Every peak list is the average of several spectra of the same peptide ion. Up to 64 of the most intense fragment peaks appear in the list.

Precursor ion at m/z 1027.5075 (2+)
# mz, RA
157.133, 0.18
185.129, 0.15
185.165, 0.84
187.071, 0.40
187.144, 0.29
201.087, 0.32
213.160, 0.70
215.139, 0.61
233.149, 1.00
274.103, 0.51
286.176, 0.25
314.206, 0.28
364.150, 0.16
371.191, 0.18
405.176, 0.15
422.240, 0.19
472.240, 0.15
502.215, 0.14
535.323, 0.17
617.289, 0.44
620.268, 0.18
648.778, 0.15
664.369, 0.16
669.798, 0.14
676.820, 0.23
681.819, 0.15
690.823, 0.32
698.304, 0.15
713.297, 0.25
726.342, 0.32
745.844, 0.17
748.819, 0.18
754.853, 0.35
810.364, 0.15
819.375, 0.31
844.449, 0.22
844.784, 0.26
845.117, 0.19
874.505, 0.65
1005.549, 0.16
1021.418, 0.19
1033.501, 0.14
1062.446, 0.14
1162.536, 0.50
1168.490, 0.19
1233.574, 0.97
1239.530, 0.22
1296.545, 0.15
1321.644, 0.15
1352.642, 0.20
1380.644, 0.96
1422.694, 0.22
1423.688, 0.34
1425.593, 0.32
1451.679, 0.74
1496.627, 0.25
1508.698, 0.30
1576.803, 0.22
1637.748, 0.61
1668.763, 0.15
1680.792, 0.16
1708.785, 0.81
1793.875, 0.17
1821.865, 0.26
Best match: IVTFDGDREEAFAGEAITL (0.99)
Formula: C91H140N22O32; Bond coverage: 11 of 18; From protein: Sulfate adenylyltransferase subunit 1 (cysN, P23845); Protein positions: 292-310; Taxon: Escherichia coli; Order not shown by the fragments: I1-V2, F4-E9, T18-L19
Peaks accounted for: {"y2": 233.149, "b11": 1233.574, "b12": 1380.644, "a2": 185.165, "b16": 1708.785, "b13": 1451.679, "b2": 213.160, "y2-18": 215.139, "b15": 1637.748, "b10": 1162.536, "b11(2+)": 617.289, "int. GE": 187.071, "b14(2+)": 754.853, "a13": 1423.688, "b13(2+)": 726.342, "int. EA": 201.087, "b12(2+)": 690.823, "b15(2+)": 819.375, "b14": 1508.698, "b3": 314.206, "b17": 1821.865, "int. AIT": 286.176, "a12": 1352.642, "int. AI-28": 157.133, "int. GEAI": 371.191, "a17": 1793.875, "b14-18(2+)": 745.844, "a16": 1680.792, "int. TFD": 364.150, "int. FAGE": 405.176, "int. AI": 185.129, "b15-18(2+)": 810.364, "b12-18(2+)": 681.819, "b9": 1033.501}

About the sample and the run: Sample species: Escherichia coli. Fragmentation = HCD.